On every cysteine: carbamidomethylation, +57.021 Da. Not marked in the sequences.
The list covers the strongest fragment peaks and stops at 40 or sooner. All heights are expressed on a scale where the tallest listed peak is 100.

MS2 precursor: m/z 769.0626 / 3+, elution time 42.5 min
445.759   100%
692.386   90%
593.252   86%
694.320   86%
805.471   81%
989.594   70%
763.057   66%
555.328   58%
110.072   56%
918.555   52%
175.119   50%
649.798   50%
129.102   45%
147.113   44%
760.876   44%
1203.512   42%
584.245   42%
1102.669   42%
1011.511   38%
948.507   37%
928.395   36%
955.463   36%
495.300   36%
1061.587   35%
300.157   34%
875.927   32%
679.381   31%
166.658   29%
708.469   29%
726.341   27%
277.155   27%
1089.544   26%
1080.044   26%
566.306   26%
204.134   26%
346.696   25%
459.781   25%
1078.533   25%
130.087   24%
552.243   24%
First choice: RGPSPACSDSSTLALIHSALHK, confident, 99%
Formula: C97H161N31O32S
Monoisotopic mass: 2304.1645 Da
Mass error: +0.7 ppm
Species: Homo sapiens
Neutral mass: 2304.166 Da
Order not shown by the fragments: R1-A6, S8-D9, S10-T12, S18-L20
Assigned peaks: 110.07 -> Imm-H, 129.10 -> y1-H2O, 130.09 -> y1-NH3, 147.11 -> y1, 346.70 -> y6++, 459.78 -> y8++, 495.30 -> y9++, 555.33 -> y5, 566.31 -> b6, 593.25 -> b12-H2O++, 649.80 -> b13-H2O++, 692.39 -> y6, 694.32 -> b14++, 726.34 -> b7, 763.06 -> precursor-H2O+++, 805.47 -> y7, 875.93 -> b17++, 918.56 -> y8, 928.40 -> b9, 989.59 -> y9, 1011.51 -> b20++, 1080.04 -> b21++, 1102.67 -> y10, 1203.51 -> b12

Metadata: Derived from Homo sapiens. Conditions of this sample: clinical group: histologically normal; time: adult; material: retina; extract: SDS-PAGE gel protein fractionation; method: gel fractionation, LTQ Orbitrap Velos; fraction: 03. Digestion: trypsin. Peptides were fragmented with HCD.